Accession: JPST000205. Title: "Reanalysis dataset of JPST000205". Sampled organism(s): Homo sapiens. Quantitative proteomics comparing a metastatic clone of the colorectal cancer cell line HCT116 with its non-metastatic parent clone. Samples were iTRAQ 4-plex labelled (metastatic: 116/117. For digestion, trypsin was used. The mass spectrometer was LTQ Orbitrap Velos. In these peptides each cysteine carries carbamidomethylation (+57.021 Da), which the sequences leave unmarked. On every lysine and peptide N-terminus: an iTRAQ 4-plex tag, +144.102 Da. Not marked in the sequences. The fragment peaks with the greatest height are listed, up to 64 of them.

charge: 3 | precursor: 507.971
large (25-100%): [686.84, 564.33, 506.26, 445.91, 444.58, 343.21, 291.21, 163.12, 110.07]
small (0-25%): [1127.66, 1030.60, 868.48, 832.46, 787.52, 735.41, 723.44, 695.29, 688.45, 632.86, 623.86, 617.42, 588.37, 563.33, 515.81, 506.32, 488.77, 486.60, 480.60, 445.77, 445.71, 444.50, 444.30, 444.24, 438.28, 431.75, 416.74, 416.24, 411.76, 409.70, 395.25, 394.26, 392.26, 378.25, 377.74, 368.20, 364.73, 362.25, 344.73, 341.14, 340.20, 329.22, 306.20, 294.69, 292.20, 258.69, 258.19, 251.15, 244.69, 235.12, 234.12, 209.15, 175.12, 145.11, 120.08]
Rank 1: IHPGGEVAAVKR (confidence 99%)
Modifications: only the fixed ones | Chemical formula: C62[13C]6H116N20[15N]2O17 | Monoisotopic mass: 1520.9031 Da | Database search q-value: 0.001 | Protein match: Major facilitator superfamily domain-containing protein 10 (MFSD10, Q14728) | Taxon: Homo sapiens | Measured neutral mass: 1520.891 Da
Matched peaks:
564.33 y10(2+)
110.07 H immonium
444.24 b8-18(2+)
145.11 intact tag
688.45 y5
175.12 y1
515.81 y9(2+)
623.86 y11-18(2+)
341.14 int PGGE
394.26 y6(2+)
617.42 y4
395.25 b2
1127.66 y10
368.20 b6(2+)
787.52 y6
632.86 y11(2+)
258.19 b1
1030.60 y9
344.73 y5(2+)